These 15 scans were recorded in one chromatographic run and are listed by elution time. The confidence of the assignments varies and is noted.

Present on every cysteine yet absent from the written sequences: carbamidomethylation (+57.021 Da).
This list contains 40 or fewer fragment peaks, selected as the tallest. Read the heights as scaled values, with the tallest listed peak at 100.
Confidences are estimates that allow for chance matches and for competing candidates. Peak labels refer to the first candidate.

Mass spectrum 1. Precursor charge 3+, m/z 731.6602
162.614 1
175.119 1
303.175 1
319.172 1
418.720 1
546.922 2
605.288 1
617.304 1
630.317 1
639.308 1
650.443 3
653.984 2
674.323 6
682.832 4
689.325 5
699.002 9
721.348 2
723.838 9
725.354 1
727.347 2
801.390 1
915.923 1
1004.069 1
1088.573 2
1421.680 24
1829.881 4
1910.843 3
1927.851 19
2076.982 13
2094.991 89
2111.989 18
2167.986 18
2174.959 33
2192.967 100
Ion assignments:
- 2192.967: precursor
- 1421.680: y13
- 699.002: precursor-H3PO4+++
- 674.323: b6-H3PO4
- 689.325: y7
- 1910.843: y17-H2O
- 175.119: y1
- 319.172: y3
Rank 1: YTPSRS(ph)PQTYSRPGSESGR
Conf.: low
Alternatives: YT(ph)PSRSPQTYSRPGSESGR - very low; YTPS(ph)RSPQTYSRPGSESGR - very low

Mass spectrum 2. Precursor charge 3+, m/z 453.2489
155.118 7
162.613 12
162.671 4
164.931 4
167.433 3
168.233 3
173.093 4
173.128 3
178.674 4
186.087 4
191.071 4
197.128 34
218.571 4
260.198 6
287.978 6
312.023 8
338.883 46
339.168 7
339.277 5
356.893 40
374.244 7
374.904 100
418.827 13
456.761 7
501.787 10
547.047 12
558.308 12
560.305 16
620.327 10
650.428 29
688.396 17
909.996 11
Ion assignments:
- 688.396: y6
- 560.305: y5
- 558.308: y10++
- 456.761: y8-H2O++
- 339.168: b3-H2O
- 374.244: y3
- 260.198: y2
Rank 1: ELNAELKADNLK
Conf.: fairly high
Precursor error: -0.0 ppm | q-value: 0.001 | Stretches of unproven order: E1-L2, N3-L6, A8-D9, L11-K12

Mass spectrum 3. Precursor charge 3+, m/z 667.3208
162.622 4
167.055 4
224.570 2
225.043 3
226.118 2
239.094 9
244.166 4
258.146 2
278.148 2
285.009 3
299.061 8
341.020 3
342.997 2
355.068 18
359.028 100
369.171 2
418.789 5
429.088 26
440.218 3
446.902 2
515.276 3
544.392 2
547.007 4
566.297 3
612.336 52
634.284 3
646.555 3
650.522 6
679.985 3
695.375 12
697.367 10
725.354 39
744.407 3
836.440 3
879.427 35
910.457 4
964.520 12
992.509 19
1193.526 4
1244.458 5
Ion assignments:
- 612.336: y6
- 725.354: b7
- 879.427: b9
- 992.509: b10
- 695.375: y7-H3PO4
- 964.520: a10
- 910.457: y9-H3PO4
- 244.166: y2
- 440.218: b9++
- 515.276: y5
- 226.118: APG internal
- 258.146: y5++
Rank 1: AEERPAAPGLSQT(ph)PPSSPK
Conf.: medium
Alternatives: AEERPAAPGLS(ph)QTPPSSPK - very low

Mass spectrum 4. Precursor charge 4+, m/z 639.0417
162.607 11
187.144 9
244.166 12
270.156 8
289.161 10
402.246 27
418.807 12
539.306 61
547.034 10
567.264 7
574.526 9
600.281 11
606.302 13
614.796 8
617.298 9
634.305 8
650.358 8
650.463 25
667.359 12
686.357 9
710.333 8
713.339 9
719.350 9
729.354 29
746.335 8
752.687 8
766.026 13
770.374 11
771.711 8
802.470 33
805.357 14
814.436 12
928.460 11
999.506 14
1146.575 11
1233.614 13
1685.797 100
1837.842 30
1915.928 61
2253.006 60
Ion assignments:
- 1685.797: y14
- 539.306: y4
- 2253.006: y20
- 729.354: y12++
- 402.246: y3
- 999.506: y8
- 1233.614: y10
- 667.359: y5
- 814.436: y6
- 770.374: b10-H3PO4
- 1146.575: y9
- 928.460: y7
- 289.161: y2
- 270.156: y4++
Rank 1: AAGTGGGKTS(ph)PMSHSFANFQHLNR
Conf.: medium
Alternatives: AAGT(ph)GGGKTSPMSHSFANFQHLNR - very low; AAGTGGGKT(ph)SPMSHSFANFQHLNR - very low

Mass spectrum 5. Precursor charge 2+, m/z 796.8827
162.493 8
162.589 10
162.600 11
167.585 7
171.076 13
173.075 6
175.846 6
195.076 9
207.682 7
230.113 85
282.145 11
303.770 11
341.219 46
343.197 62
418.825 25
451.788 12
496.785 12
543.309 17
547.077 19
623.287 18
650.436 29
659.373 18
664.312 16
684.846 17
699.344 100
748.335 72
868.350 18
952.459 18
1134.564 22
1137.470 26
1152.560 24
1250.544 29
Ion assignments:
- 230.113: b2
- 343.197: b3
- 341.219: y3
- 1250.544: y12
- 1137.470: y11
- 952.459: y10-H3PO4
- 543.309: b5
- 282.145: PPS internal
Rank 1: TQILSSS(ph)PPSSSPPK
Conf.: low
Alternatives: TQILSS(ph)SPPSSSPPK - very low; TQILSSSPPSSS(ph)PPK - very low

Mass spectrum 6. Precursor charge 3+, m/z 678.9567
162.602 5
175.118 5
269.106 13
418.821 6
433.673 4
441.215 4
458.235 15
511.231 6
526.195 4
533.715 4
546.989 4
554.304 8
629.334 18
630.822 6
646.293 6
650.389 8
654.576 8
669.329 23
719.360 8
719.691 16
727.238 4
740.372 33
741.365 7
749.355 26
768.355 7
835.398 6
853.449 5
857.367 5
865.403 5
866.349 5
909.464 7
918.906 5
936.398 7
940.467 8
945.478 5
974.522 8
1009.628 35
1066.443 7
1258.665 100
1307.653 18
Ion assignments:
- 740.372: y6
- 669.329: y5
- 269.106: b2
- 554.304: y4
- 940.467: y8
- 646.293: precursor-H3PO4+++
- 853.449: y7
- 866.349: b16++
- 175.118: y1
- 441.215: y3
Rank 1: MHGDLS(ph)ASDTSLADLHER
Conf.: low
Alternatives: MHGDLSAS(ph)DTSLADLHER - low; MHGDLSASDT(ph)SLADLHER - very low; MHGDLSASDTS(ph)LADLHER - very low

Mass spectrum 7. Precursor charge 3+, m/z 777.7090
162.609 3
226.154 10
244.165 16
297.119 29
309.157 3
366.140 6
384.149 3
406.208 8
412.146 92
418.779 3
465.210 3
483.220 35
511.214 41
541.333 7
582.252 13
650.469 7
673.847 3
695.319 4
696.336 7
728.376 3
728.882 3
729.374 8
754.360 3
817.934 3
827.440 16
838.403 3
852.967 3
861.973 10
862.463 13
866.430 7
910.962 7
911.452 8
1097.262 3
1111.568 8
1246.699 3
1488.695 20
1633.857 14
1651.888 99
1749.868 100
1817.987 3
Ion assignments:
- 1749.868: y16
- 1651.888: y16-H3PO4
- 412.146: b4
- 511.214: b5
- 483.220: a5
- 297.119: b3
- 244.165: y2
- 582.252: b6
- 226.154: y2-H2O
- 861.973: y17-H3PO4++
- 406.208: PPPN internal
- 866.430: y16-H2O++
- 541.333: y5
- 910.962: y17++
- 1246.699: y12-H3PO4
- 384.149: a4
- 309.157: PPN internal
Rank 1: (pyro)-QGQDVAPPPNPGPQRTS(ph)PTVPK
Conf.: medium
Alternatives: (pyro)-QGQDVAPPPNPGPQRT(ph)SPTVPK - very low

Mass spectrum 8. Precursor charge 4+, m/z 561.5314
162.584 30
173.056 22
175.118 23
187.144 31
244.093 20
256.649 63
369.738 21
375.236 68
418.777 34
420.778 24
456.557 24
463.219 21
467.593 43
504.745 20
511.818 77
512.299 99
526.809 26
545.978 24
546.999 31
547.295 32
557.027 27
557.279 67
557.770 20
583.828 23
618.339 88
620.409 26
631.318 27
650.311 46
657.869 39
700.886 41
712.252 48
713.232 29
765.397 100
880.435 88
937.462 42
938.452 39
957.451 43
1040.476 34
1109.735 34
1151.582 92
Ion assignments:
- 512.299: y4
- 375.236: y3
- 557.279: precursor-NH3++++
- 256.649: y4++
- 712.252: b6-H2O
- 467.593: y12+++
- 700.886: y12++
- 713.232: b6-NH3
- 557.027: precursor-H2O++++
- 526.809: y9++
- 583.828: y10++
- 175.118: y1
- 369.738: y6++
Rank 1: QNNEDELSFNKGELIHVTR
Conf.: fairly high
Precursor error: -0.6 ppm | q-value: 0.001 | Stretches of unproven order: Q1-L7, S8-F9, K11-E13, V17-T18

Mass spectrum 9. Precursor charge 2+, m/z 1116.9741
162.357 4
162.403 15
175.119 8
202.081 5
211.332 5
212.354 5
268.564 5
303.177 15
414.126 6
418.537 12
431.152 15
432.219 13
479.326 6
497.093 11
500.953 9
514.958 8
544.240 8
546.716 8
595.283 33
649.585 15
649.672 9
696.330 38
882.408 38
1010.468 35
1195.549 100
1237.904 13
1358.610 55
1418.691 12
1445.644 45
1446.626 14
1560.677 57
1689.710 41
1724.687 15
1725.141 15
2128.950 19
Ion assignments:
- 1195.549: y9
- 1560.677: y12
- 1358.610: y10
- 1445.644: y11
- 1689.710: y13
- 696.330: y5
- 882.408: y6
- 1010.468: y7
- 595.283: y4
- 303.177: y2
- 431.152: b4
- 432.219: y3
- 175.119: y1
- 544.240: b5
- 414.126: b4-NH3
- 202.081: b2
Rank 1: SNNDLEDSYGQQWTYEQR
Conf.: high
Precursor error: -0.9 ppm | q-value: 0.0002 | Stretches of unproven order: S1-N2, N3-D4, G10-Q11

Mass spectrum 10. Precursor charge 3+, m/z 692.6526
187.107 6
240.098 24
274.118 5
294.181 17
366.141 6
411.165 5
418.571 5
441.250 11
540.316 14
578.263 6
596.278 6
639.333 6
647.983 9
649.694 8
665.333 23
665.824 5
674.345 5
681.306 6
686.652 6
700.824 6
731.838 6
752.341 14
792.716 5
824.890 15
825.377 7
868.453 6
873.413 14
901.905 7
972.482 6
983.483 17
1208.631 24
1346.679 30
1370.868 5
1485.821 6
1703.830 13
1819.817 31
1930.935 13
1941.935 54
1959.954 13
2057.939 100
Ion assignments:
- 1819.817: y16
- 1208.631: y10
- 240.098: b2-NH3
- 983.483: y8
- 294.181: y2
- 824.890: y14++
- 540.316: y4
- 441.250: y3
- 901.905: y16-NH3++
- 639.333: y11-H3PO4++
- 868.453: y7
- 686.652: precursor-H2O+++
- 596.278: b6-H2O
- 731.838: y12++
- 411.165: b4-NH3
Rank 1: QQGNSVSS(ph)PKDNVDVFFK
Conf.: fairly high
Precursor error: -0.1 ppm | Stretches of unproven order: G3-N4, S5-V6, S7-S8, P9-K10, N12-D14, F17-K18

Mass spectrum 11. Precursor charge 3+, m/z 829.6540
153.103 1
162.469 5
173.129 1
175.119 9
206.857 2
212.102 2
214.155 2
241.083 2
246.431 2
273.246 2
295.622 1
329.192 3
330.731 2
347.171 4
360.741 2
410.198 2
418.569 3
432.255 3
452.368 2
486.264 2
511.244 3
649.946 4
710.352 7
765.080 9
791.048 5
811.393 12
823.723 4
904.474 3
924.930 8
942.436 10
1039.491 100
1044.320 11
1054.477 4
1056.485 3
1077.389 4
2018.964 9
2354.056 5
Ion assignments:
- 1039.491: y8
- 811.393: y6
- 1044.320: b9
- 942.436: y7
- 175.119: y1
- 710.352: y5
- 1077.389: b10-H3PO4
- 511.244: y8-H2O++
- 432.255: y3
- 212.102: b3
Rank 1: GPGYES(ph)DEEMCLPMTYDEKR
Conf.: medium
Alternatives: GPGY(ph)ESDEEMCLPMTYDEKR - very low

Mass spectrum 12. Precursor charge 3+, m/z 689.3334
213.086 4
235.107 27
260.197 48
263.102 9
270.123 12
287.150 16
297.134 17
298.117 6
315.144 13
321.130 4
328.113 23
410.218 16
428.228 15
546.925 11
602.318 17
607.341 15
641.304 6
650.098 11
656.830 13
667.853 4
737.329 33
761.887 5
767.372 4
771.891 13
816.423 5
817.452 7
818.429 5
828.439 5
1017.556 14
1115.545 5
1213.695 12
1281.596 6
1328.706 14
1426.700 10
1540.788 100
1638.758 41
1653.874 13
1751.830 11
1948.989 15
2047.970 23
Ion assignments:
- 1540.788: y15-H3PO4
- 260.197: y2
- 1638.758: y15
- 737.329: b6-H2O
- 328.113: PDD internal
- 297.134: b2-H2O
- 602.318: y6-H3PO4
- 287.150: a2
- 410.218: b3-H2O
- 607.341: y12-H3PO4++
- 428.228: b3
- 1017.556: y10-H3PO4
- 1328.706: y13-H3PO4
- 1653.874: y16-H3PO4
- 315.144: b2
- 1751.830: y16
- 546.925: y15+++
- 298.117: b2-NH3
- 1115.545: y10
- 213.086: PD internal
Rank 1: QWLPDDPVSLSKS(ph)ASDIK
Conf.: low
Alternatives: QWLPDDPVSLSKSAS(ph)DIK - very low; QWLPDDPVSLS(ph)KSASDIK - very low

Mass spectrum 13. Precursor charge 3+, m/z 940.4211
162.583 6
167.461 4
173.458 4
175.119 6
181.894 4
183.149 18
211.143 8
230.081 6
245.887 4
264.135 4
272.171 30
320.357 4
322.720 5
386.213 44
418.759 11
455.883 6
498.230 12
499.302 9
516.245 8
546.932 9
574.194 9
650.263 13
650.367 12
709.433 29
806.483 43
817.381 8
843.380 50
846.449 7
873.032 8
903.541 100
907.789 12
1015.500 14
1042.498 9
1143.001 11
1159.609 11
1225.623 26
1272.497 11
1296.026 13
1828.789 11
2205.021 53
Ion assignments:
- 903.541: y8
- 386.213: y3
- 806.483: y7
- 272.171: y2
- 709.433: y6
- 183.149: PL-CO internal
- 498.230: b7-H2O
- 499.302: y4
- 574.194: PGGSCD internal
- 516.245: b7
- 211.143: PL internal
- 175.119: y1
Rank 1: SVGGSGAPGGSCDFLGGGGGDS(ph)PPPLLNPR
Conf.: fairly high
Precursor error: +1.2 ppm | Stretches of unproven order: S1-A7, P8-S22, P25-L26

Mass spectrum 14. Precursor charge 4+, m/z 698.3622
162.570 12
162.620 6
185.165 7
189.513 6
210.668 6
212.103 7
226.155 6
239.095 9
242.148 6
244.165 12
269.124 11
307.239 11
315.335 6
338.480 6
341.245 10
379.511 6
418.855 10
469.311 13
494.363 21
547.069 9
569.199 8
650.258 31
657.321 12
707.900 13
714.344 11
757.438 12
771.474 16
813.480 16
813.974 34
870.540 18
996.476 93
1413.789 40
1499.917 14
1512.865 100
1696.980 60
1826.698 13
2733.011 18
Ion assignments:
- 1512.865: y14
- 996.476: b10-H3PO4
- 1696.980: y16
- 1413.789: y13
- 870.540: y8
- 813.480: y15++
- 771.474: y7
- 469.311: y4
- 244.165: y2
- 657.321: b6-H3PO4
- 269.124: GPN internal
- 714.344: b7-H3PO4
- 212.103: PN internal
- 226.155: y2-H2O
Rank 1: T(ph)PESFLGPNAALVDLDSLVSSKPKPK
Conf.: medium
Alternatives: TPES(ph)FLGPNAALVDLDSLVSSKPKPK - very low

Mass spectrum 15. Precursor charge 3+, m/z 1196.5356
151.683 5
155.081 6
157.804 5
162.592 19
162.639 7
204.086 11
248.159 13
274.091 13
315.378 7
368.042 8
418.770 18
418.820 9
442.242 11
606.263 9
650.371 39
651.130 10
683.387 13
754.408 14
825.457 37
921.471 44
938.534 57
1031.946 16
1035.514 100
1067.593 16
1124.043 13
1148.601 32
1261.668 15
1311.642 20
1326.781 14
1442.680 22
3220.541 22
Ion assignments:
- 1035.514: y9
- 938.534: b9
- 921.471: y8
- 825.457: b8
- 1148.601: y10
- 1442.680: b13
- 1311.642: b12
- 1067.593: b10
- 1261.668: y11
- 754.408: b7
- 248.159: y2
- 683.387: b6
- 442.242: b4
Rank 1: RIGDLQAAIEDEMES(ph)DDNEDLINSLQDMVTK
Conf.: fairly high
Precursor error: +4.4 ppm | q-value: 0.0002 | Stretches of unproven order: R1-D4, L5-Q6, D11-E12, E14-D20, S24-V29, T30-K31

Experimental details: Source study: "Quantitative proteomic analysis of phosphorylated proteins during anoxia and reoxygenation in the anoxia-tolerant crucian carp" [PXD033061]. The material is from Carassius carassius. Sample details: material: brain; extract: phosphopeptides (TiO2 enrichment). The digestion used trypsin. Instrument: Q Exactive.